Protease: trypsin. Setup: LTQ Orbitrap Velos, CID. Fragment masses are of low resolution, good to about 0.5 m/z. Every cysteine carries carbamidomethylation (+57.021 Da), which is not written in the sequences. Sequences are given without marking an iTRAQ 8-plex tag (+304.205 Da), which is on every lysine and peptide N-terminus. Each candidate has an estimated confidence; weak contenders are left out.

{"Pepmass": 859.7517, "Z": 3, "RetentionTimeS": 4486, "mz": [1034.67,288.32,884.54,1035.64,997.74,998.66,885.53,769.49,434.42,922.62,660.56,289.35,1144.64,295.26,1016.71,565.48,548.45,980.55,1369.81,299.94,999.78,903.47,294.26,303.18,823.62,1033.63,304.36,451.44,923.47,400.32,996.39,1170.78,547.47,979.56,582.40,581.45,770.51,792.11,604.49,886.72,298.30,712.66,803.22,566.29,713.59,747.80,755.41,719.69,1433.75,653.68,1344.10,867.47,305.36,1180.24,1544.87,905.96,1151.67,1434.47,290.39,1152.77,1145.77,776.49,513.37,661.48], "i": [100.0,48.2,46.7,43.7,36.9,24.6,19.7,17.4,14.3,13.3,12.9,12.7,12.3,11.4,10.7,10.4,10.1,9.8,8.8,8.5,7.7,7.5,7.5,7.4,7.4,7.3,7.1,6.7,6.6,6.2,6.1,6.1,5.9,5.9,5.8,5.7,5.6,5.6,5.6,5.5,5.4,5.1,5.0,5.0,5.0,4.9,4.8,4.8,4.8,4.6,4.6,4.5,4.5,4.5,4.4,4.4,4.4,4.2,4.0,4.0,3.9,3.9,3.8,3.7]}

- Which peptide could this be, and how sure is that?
  ELGDDSLPSSQFLDGM[+15.9949]NYLR (high, 99%)

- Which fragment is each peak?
  288.32 y(2) +LR | 451.44 y(3) +Y | 565.48 y(4) +N | 769.49 y(6) +GM[+15.9949] | 884.54 y(7) +D | 997.74 y(8) +L | 1144.64 y(9) +F | 434.42 b(1) +E | 604.49 b(3) +LG | 1034.67 b(7) | 653.68 b(10)++ +PSS | 1433.75 b(11) +Q | 548.45 y(4)-NH3 | 867.47 y(7)-NH3 | 979.56 y(8)-H2O | 980.55 y(8)-NH3 | 903.47 b(6)-H2O | 566.29 y(4) isotope | 770.51 y(6) isotope | 885.53 y(7) isotope | 998.66 y(8) isotope | 1035.64 b(7) isotope

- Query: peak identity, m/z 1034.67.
  It is b(7) at m/z 1034.67: the first 7 residues (ELGDDSL), charge 1+.

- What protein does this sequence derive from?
  Ankyrin 2 (Ank2, F1M5N3, Rattus norvegicus), residues 865 to 884.